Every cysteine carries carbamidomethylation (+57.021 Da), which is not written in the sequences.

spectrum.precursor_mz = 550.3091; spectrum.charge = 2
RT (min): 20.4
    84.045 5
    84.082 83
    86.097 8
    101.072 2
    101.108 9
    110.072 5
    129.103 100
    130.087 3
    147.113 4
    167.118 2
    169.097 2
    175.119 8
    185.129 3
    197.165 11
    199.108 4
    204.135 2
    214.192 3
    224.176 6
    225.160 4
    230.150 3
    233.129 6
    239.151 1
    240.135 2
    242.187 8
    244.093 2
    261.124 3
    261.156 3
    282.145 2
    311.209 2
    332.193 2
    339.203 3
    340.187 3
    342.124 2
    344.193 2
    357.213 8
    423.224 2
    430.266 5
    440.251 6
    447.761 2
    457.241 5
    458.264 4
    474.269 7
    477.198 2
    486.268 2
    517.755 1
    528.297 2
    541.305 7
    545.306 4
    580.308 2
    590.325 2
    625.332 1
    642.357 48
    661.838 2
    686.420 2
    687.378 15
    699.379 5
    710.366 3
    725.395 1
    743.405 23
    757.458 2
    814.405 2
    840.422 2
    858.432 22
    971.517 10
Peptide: KLDTPAPTTR (high, 99%)
Modified residues: none
Molecular formula: C47H82N14O16
Share of listed intensity explained: 57%
Backbone bonds with an ion: 7 of 9
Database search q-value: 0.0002
Protein's organism: Sparus aurata
Neutral mass: 1098.604 Da
Residues the ladder does not order: P7-T9
Fragment annotation:
    84.045 5 ?
    84.082 83 imm. K-NH3
    86.097 8 imm. L/I
    101.072 2 ?
    101.108 9 a1+
    110.072 5 ?
    129.103 100 ?
    130.087 3 ?
    147.113 4 ?
    167.118 2 ?
    169.097 2 ?
    175.119 8 y1+
    185.129 3 ?
    197.165 11 ?
    199.108 4 ?
    204.135 2 ?
    214.192 3 a2+
    224.176 6 b2-H2O+
    225.160 4 b2-NH3+
    230.150 3 ?
    233.129 6 ?
    239.151 1 ?
    240.135 2 ?
    242.187 8 b2+
    244.093 2 ?
    261.124 3 ?
    261.156 3 ?
    282.145 2 ?
    311.209 2 ?
    332.193 2 ?
    339.203 3 b3-H2O+
    340.187 3 b3-NH3+
    342.124 2 ?
    344.193 2 ?
    357.213 8 b3+
    423.224 2 ?
    430.266 5 a4+
    440.251 6 b4-H2O+
    447.761 2 ?
    457.241 5 y4-NH3+
    458.264 4 b4+
    474.269 7 y4+
    477.198 2 ?
    486.268 2 ?
    517.755 1 ?
    528.297 2 ?
    541.305 7 parent-H2O++
    545.306 4 y5+
    580.308 2 ?
    590.325 2 ?
    625.332 1 y6-NH3+
    642.357 48 y6+
    661.838 2 ?
    686.420 2 ?
    687.378 15 ?
    699.379 5 ?
    710.366 3 ?
    725.395 1 y7-H2O+
    743.405 23 y7+
    757.458 2 ?
    814.405 2 ?
    840.422 2 y8-H2O+
    858.432 22 y8+
    971.517 10 y9+

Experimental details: Sample origin: Sparus aurata. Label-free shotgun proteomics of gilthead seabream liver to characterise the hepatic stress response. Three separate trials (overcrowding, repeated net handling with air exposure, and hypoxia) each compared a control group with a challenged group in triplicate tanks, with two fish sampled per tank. Digestion of the proteins employed trypsin. For these measurements the instrument was Q Exactive.